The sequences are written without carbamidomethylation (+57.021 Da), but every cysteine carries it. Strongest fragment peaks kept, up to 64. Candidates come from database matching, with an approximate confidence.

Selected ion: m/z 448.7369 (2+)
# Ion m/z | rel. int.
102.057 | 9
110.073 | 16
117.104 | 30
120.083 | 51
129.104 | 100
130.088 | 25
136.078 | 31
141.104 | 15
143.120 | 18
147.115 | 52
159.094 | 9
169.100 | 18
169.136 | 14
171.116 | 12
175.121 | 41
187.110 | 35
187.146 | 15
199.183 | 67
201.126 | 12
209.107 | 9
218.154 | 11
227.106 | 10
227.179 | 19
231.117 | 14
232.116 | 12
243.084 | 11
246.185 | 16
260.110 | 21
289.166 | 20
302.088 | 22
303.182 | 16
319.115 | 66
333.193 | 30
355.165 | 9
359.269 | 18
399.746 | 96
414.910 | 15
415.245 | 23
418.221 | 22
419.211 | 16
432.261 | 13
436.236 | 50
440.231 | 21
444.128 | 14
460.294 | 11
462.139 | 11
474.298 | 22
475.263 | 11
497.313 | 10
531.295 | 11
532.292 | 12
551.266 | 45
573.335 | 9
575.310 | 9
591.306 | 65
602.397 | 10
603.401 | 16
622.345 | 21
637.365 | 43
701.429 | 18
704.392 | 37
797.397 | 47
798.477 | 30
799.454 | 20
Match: VCYDLVK
Certainty: very strong, 99%
Other possibilities: none
Mods: only the fixed ones
Formula: C40H65N9O12S
Calculated monoisotopic mass: 895.4473 Da
Bonds covered: 6 of 6
Protein: Fructose-1,6-bisphosphate aldolase, class II (fba, A0A2R7ZQQ4)
Protein's organism: Carnobacterium divergens
Order not fixed by the main ion series: none
Matched peaks: 129.104 = y1-H2O, 147.115 = y1, 797.397 = y6, 637.365 = y5, 136.078 = imm(Y), 130.088 = y1-NH3, 474.298 = y4, 260.110 = b2, 359.269 = y3, 246.185 = y2, 232.116 = a2

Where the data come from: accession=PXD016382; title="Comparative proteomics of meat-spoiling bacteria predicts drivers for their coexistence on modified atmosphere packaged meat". Recorded for this sample: material: bacterial cells; medium: meat simulation medium; time: exponential growth phase. The enzyme used for digestion was trypsin. The instrument was Q Exactive HF-X, and the fragmentation method was HCD.